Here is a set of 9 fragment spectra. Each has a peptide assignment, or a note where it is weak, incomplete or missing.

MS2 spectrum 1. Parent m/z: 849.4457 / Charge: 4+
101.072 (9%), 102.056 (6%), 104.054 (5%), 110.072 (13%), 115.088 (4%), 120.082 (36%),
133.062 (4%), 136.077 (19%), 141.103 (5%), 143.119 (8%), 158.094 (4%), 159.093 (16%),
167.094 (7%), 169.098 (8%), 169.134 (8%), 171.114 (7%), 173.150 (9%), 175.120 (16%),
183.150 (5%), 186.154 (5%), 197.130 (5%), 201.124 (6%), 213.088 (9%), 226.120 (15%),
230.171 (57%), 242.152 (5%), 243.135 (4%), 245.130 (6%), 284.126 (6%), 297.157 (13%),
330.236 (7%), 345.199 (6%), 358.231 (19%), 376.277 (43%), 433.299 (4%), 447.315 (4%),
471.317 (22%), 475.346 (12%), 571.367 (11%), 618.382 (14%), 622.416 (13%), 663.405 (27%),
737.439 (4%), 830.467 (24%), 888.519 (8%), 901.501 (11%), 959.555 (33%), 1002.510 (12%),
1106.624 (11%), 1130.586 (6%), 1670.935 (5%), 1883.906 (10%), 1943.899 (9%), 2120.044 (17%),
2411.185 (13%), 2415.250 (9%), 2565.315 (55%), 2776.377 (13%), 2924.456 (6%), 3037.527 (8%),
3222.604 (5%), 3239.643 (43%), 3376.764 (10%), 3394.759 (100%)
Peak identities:
* 376.277 = y1
* 475.346 = y2
* 622.416 = y3
* 737.439 = y4
* 1002.510 = y6
* 1883.906 = y14
* 2565.315 = y20
* 2924.456 = y23
* 3037.527 = y24
* 358.231 = b1
* 471.317 = b2
* 618.382 = b3
* 830.467 = b5
* 901.501 = b6
* 2120.044 = y16-NH3
* 330.236 = a1
* 3394.759 = prec
* 284.126 = int. PDA
* 101.072 = Imm-Q
* 120.082 = Imm-F
* 159.093 = Imm-W
* 230.171 = whole tag
Leading candidate: [TMT6plex]-QIFPDAPFIPRPGQINAWDNEDFVK[TMT6plex] with a sodium ion in place of a proton (+21.982 Da); the site is not settled
Probability correct: 0.40
Runners-up: none found

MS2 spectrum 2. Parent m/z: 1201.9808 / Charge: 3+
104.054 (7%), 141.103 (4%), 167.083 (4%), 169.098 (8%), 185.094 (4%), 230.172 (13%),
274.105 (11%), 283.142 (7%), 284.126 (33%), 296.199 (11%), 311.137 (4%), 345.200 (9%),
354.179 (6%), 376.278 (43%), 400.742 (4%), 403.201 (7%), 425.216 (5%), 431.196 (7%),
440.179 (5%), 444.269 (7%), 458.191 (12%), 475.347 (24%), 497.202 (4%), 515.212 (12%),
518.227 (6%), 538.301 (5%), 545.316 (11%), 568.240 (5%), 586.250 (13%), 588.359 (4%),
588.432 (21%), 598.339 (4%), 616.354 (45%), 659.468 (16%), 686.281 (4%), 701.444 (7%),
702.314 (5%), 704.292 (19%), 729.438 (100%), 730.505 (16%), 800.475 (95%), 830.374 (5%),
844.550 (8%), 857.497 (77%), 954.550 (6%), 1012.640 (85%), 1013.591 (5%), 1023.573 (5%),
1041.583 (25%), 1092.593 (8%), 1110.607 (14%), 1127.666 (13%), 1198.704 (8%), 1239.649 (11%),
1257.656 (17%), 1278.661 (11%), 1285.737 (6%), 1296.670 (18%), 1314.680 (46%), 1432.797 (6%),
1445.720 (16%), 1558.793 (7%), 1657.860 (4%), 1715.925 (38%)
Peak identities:
* 376.278 = y1
* 475.347 = y2
* 588.432 = y3
* 659.468 = y4
* 730.505 = y5
* 844.550 = y6
* 1012.640 = y8
* 1127.666 = y9
* 1198.704 = y10
* 1285.737 = y11
* 1432.797 = y12
* 345.200 = b1
* 444.269 = b2
* 545.316 = b3
* 616.354 = b4
* 729.438 = b5
* 800.475 = b6
* 857.497 = b7
* 954.550 = b8
* 1041.583 = b9
* 1257.656 = b11
* 1314.680 = b12
* 1445.720 = b13
* 1558.793 = b14
* 1657.860 = b15
* 598.339 = b4-H2O
* 1023.573 = b9-H2O
* 1110.607 = b10-H2O
* 1239.649 = b11-H2O
* 1296.670 = b12-H2O
* 588.359 = a4
* 701.444 = a5
* 1013.591 = a9
* 141.103 = int. PA-CO
* 167.083 = int. PS-H2O
* 169.098 = int. PA
* 185.094 = int. PS
* 274.105 = int. SEG
* 283.142 = int. PAN
* 284.126 = int. ADP
* 354.179 = int. PANA
* 425.216 = int. PANAA
* 431.196 = int. EGML
* 458.191 = int. PSSEG
* 538.301 = int. PANAAL
* 104.054 = Imm-M
* 230.172 = whole tag
Leading candidate: [TMT6plex]-DVTAIAGPSSEGMLVTLP[Oxidation]ADFSADPANAALVK[TMT6plex] as its M+1 isotope
Probability correct: 0.85
Runners-up: none found
Mods: a TMT 6/10/11-plex tag on the N-terminus, oxidation on P18 and a TMT 6/10/11-plex tag on K32
Bonds covered: 25 of 31
Protein: ABC-type transporter, periplasmic component: HAAT family (livK1, Q0K8G3)
Taxon: Cupriavidus necator

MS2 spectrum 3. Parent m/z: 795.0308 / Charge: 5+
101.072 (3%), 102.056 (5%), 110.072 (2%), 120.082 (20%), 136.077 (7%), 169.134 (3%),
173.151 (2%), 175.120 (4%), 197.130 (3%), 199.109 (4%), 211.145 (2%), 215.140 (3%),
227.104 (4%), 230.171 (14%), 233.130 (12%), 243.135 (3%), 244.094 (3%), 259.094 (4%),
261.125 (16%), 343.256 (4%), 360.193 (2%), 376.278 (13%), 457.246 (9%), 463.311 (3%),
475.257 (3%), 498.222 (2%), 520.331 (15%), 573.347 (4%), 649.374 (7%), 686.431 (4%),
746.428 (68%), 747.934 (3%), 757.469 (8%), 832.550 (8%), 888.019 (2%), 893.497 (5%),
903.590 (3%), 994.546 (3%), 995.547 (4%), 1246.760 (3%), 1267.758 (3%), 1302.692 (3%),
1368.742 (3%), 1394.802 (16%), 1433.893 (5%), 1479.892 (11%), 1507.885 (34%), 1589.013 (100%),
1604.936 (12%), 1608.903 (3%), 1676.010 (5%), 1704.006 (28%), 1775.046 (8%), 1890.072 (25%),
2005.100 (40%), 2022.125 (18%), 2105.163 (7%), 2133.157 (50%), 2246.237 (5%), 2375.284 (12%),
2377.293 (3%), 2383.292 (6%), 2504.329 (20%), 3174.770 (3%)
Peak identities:
* 376.278 = y1
* 463.311 = y2
* 520.331 = y3
* 649.374 = y4
* 746.428 = y5
* 893.497 = y6
* 994.546 = y7
* 1394.802 = b7
* 1507.885 = b8
* 1604.936 = b9
* 1704.006 = b10
* 1775.046 = b11
* 888.019 = b11++
* 1890.072 = b12
* 2005.100 = b13
* 2133.157 = b14
* 2246.237 = b15
* 2375.284 = b16
* 2504.329 = b17
* 1479.892 = a8
* 1676.010 = a10
* 2105.163 = a14
* 169.134 = int. PV-CO
* 197.130 = int. PV
* 199.109 = int. PE-CO
* 211.145 = int. LP
* 215.140 = int. IT
* 227.104 = int. PE
* 233.130 = int. PY-CO
* 243.135 = int. LE
* 244.094 = int. DQ
* 259.094 = int. EE
* 261.125 = int. PY
* 360.193 = int. VPY
* 475.257 = int. PYIT
* 498.222 = int. PVADD
* 101.072 = Imm-Q
* 102.056 = Imm-E
* 120.082 = Imm-F
* 136.077 = Imm-Y
* 230.171 = whole tag
* 995.547 = y7 13C
Leading candidate: [TMT6plex]-K[TMT6plex]FRDQFNLPVADDQLEEVPYITFPEGSK[TMT6plex] as its M+1 isotope
Probability correct: 0.65
Runners-up: [TMT6plex]-K[TMT6plex]FRDQFNIPVADDQLEEVPYITFPEGSK[TMT6plex] as its M+1 isotope (confidence 0.30)
I/L variants: identical fragment masses.

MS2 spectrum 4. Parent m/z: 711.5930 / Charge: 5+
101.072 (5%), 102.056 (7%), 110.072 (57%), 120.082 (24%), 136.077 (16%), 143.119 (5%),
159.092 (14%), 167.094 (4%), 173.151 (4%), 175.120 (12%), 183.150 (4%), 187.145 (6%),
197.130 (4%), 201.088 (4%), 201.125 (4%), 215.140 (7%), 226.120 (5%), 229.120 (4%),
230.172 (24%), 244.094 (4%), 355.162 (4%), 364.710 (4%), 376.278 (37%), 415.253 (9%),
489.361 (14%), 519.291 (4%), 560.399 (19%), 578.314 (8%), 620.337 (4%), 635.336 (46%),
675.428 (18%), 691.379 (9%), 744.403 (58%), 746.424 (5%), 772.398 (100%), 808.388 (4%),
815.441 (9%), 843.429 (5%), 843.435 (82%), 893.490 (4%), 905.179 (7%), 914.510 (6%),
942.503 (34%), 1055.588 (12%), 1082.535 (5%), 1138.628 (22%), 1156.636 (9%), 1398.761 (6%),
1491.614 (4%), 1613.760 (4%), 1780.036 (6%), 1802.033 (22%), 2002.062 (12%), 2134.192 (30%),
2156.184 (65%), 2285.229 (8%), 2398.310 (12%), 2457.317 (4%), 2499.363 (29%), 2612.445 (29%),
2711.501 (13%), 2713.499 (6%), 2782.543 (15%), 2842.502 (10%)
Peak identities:
* 376.278 = y1
* 489.361 = y2
* 560.399 = y3
* 675.428 = y4
* 1780.036 = y12
* 2156.184 = y15
* 2285.229 = y16
* 2398.310 = y17
* 2499.363 = y18
* 2612.445 = y19
* 2711.501 = y20
* 2782.543 = y21
* 415.253 = b2
* 578.314 = b3
* 635.336 = b4
* 772.398 = b5
* 843.429 = b6
* 942.503 = b7
* 1055.588 = b8
* 1156.636 = b9
* 1398.761 = b11
* 519.291 = b8-H2O++
* 1138.628 = b9-H2O
* 691.379 = b11-NH3++
* 744.403 = a5
* 815.441 = a6
* 914.510 = a7
* 187.145 = int. IT-CO
* 197.130 = int. IT-H2O
* 201.125 = int. ID-CO
* 215.140 = int. IT
* 226.120 = int. PQ
* 229.120 = int. ID
* 355.162 = int. EPQ
* 101.072 = Imm-Q
* 102.056 = Imm-E
* 110.072 = Imm-H
* 120.082 = Imm-F
* 136.077 = Imm-Y
* 230.172 = whole tag
Leading candidate: [TMT6plex]-GQYGHAVITLEPQEPGK[TMT6plex]GFEFIDAIK[TMT6plex] and a sodium ion in place of a proton (+21.982 Da), position not fixed by the fragments
Probability correct: 0.90
Runners-up: none found
Protein: Elongation factor G (fusA, Q0K611)
Taxon: Cupriavidus necator

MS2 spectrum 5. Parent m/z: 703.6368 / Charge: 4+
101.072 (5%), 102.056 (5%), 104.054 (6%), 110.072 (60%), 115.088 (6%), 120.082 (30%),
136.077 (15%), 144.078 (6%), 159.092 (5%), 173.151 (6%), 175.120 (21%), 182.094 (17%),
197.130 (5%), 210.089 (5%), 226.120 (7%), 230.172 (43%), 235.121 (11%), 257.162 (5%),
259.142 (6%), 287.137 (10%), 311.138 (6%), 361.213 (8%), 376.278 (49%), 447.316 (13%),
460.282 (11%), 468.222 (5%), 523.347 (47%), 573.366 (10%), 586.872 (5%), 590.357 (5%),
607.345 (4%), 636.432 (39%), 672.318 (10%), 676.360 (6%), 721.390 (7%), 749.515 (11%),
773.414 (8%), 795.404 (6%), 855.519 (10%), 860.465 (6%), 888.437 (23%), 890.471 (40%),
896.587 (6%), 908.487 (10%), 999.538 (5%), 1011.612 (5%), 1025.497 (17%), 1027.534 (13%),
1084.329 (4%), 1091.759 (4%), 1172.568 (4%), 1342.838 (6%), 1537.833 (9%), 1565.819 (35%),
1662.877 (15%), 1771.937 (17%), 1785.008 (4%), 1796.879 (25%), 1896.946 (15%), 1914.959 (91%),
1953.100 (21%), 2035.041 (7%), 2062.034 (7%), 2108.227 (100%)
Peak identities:
* 376.278 = y1
* 523.347 = y2
* 636.432 = y3
* 749.515 = y4
* 896.587 = y5
* 1011.612 = y6
* 361.213 = b1
* 460.282 = b2
* 573.366 = b3
* 890.471 = b6
* 1027.534 = b7
* 1565.819 = b12
* 1662.877 = b13
* 1914.959 = b15
* 2062.034 = b16
* 1896.946 = b15-H2O
* 999.538 = a7
* 1537.833 = a12
* 197.130 = int. PV
* 235.121 = int. HP
* 102.056 = Imm-E
* 104.054 = Imm-M
* 110.072 = Imm-H
* 120.082 = Imm-F
* 230.172 = whole tag
Leading candidate: [TMT6plex]-MVLMADHPVRGEPHDFIIFK[TMT6plex] as its M+1 isotope
Probability correct: 0.99
Runners-up: none found
Mods: a TMT 6/10/11-plex tag on the N-terminus and a TMT 6/10/11-plex tag on K20
Bonds covered: 13 of 19
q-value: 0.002
Protein: Nitrous-oxide reductase (nosZ, Q59105)
Taxon: Cupriavidus necator

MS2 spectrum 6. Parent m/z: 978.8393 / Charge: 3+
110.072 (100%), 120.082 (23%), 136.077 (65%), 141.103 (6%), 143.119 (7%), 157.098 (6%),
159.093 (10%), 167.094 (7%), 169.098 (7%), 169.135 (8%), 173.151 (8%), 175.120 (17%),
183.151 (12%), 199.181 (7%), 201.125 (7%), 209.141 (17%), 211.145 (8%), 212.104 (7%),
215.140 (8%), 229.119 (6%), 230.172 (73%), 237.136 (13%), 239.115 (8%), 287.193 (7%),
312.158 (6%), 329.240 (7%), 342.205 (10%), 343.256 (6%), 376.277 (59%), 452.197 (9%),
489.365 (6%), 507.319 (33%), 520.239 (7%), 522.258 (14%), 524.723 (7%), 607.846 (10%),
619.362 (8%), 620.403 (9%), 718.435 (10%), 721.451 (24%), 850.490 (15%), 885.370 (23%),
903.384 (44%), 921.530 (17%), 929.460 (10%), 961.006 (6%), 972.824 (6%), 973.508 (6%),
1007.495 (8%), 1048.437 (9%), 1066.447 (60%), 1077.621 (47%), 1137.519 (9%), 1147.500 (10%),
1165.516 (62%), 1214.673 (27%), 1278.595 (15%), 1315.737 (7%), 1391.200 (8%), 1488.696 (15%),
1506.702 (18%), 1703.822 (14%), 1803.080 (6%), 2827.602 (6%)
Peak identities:
* 376.277 = y1
* 507.319 = y2
* 620.403 = y3
* 721.451 = y4
* 850.490 = y5
* 921.530 = y6
* 1077.621 = y8
* 1214.673 = y9
* 607.846 = y9++
* 1315.737 = y10
* 287.193 = b1
* 903.384 = b7
* 1066.447 = b8
* 1165.516 = b9
* 1278.595 = b10
* 1506.702 = b12
* 929.460 = b15++
* 1007.495 = b17++
* 885.370 = b7-H2O
* 1048.437 = b8-H2O
* 1147.500 = b9-H2O
* 1488.696 = b12-H2O
* 1703.822 = b14-NH3
* 1137.519 = a9
* 972.824 = prec-H2O+++
* 157.098 = int. VG
* 201.125 = int. LD-CO
* 209.141 = int. HV-CO
* 215.140 = int. LT
* 229.119 = int. LD
* 237.136 = int. HV
* 239.115 = int. TH
* 342.205 = int. LLD
* 110.072 = Imm-H
* 136.077 = Imm-Y
* 230.172 = whole tag
Leading candidate: [TMT6plex]-GC[Carbamidomethyl]GP[Oxidation]NGDYVLLDLTHVGAETIMK[TMT6plex]
Probability correct: 0.45
Runners-up: none found

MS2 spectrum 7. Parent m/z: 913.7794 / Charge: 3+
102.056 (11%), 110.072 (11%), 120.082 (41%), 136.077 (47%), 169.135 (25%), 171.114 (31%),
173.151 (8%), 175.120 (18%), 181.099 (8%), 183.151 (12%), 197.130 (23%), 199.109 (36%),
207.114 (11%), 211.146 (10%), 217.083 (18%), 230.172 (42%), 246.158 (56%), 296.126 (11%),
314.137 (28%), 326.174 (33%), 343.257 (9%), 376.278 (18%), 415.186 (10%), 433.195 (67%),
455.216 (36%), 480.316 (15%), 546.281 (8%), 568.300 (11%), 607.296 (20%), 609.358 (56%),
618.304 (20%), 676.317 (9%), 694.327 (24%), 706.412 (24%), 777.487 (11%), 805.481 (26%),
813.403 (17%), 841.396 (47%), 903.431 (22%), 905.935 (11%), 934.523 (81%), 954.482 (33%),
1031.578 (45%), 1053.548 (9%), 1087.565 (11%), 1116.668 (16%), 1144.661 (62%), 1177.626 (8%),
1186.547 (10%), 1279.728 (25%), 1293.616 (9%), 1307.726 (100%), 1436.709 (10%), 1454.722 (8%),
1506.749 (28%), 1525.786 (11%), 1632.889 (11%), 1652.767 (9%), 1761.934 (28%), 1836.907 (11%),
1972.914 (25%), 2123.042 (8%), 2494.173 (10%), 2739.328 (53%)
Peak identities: none
Leading candidate: none found

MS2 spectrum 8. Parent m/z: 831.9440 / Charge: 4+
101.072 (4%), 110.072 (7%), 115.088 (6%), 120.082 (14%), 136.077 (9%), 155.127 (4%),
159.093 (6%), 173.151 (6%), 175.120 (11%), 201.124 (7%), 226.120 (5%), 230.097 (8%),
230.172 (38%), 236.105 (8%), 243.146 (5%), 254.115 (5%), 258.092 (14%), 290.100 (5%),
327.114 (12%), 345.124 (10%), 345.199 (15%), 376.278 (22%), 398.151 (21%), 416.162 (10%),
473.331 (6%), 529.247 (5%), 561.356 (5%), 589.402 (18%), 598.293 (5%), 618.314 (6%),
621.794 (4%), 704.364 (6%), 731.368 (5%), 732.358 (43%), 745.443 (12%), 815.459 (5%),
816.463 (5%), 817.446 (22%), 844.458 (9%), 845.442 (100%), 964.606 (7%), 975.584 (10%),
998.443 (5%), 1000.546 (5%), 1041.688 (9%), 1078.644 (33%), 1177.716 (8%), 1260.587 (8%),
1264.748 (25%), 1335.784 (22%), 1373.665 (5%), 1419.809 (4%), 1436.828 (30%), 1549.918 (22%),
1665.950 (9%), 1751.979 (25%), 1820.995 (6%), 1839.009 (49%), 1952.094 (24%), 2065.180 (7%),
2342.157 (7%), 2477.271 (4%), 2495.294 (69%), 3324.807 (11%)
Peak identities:
* 376.278 = y1
* 964.606 = y4
* 1078.644 = y5
* 1177.716 = y6
* 1264.748 = y7
* 1335.784 = y8
* 1436.828 = y9
* 1549.918 = y10
* 1751.979 = y12
* 1839.009 = y13
* 1952.094 = y14
* 2065.180 = y15
* 345.199 = b1
* 618.314 = b3
* 732.358 = b4
* 845.442 = b5
* 1260.587 = b9
* 1419.809 = y9-NH3
* 1820.995 = y13-H2O
* 704.364 = a4
* 817.446 = a5
* 201.124 = int. LS
* 230.097 = int. PC[Carbamidomethyl]-CO
* 258.092 = int. PC[Carbamidomethyl]
* 290.100 = int. SSD
* 327.114 = int. PC[Carbamidomethyl]S-H2O
* 345.124 = int. PC[Carbamidomethyl]S
* 416.162 = int. PC[Carbamidomethyl]SA
* 529.247 = int. PC[Carbamidomethyl]SAL
* 230.172 = whole tag
Leading candidate: [TMT6plex]-N[Deamidated]LC[Carbamidomethyl]NIPC[Carbamidomethyl]SALLSSDITASVNC[Carbamidomethyl]AK[TMT6plex]K[TMT6plex]
Probability correct: 0.98
Runners-up: none found
Mods: a TMT 6/10/11-plex tag on the N-terminus, deamidation on N1, carbamidomethylation on C3, carbamidomethylation on C7, carbamidomethylation on C21, a TMT 6/10/11-plex tag on K23 and a TMT 6/10/11-plex tag on K24
Error: -0.8 ppm
Bonds covered: 16 of 23
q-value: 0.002
Protein: Lysozyme C (LYZ, P00698)
Taxon: Gallus gallus

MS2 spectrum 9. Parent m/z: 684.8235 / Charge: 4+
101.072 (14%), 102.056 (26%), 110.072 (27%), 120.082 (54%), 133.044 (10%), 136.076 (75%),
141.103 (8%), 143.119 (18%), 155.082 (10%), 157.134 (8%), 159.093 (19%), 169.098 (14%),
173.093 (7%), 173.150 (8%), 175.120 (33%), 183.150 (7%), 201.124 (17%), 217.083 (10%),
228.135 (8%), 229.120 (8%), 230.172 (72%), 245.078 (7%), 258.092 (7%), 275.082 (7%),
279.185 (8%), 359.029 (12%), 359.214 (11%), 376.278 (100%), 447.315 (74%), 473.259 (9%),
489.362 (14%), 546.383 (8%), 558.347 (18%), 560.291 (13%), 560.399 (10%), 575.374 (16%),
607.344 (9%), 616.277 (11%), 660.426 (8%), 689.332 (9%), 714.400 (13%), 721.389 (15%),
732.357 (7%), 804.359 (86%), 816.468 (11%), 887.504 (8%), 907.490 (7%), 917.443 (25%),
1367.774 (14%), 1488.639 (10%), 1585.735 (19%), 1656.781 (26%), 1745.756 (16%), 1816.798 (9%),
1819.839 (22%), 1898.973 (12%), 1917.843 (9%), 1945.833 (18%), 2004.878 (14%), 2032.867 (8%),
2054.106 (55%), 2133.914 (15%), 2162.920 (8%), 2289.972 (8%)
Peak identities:
* 376.278 = y1
* 447.315 = y2
* 575.374 = y3
* 1585.735 = y12
* 1656.781 = y13
* 1819.839 = y14
* 359.214 = b1
* 473.259 = b2
* 560.291 = b3
* 689.332 = b4
* 804.359 = b5
* 917.443 = b6
* 1488.639 = b11
* 1745.756 = b13
* 1816.798 = b14
* 1945.833 = b15
* 2032.867 = b16
* 2289.972 = b18
* 558.347 = y3-NH3
* 1917.843 = a15
* 2004.878 = a16
* 201.124 = int. DI-CO
* 217.083 = int. SE
* 229.120 = int. DI
* 245.078 = int. ED
* 101.072 = Imm-Q
* 102.056 = Imm-E
* 136.076 = Imm-Y
* 159.093 = Imm-W
* 230.172 = whole tag
Leading candidate: [TMT6plex]-ENSEDIYAGIEWAAESEQAK[TMT6plex] and a calcium ion in place of two protons (+37.947 Da), position not fixed by the fragments
Probability correct: 0.90
Runners-up: none found
Protein: Isocitrate dehydrogenase [NADP] (icd1, Q0K790)
Taxon: Cupriavidus necator

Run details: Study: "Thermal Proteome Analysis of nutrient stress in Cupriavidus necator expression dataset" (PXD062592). The biological source of the sample is Cupriavidus necator H16. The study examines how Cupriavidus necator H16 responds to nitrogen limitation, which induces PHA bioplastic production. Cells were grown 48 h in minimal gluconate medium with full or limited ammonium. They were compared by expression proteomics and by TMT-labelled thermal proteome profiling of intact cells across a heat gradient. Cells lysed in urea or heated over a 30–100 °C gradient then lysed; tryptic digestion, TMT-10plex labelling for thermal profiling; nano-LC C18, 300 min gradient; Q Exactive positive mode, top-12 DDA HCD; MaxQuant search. Enzyme used for proteolysis: trypsin. The instrument in this experiment was Q Exactive. The peak lists were processed by MaxQuant, which moves fragments of known charge to their 1+ m/z.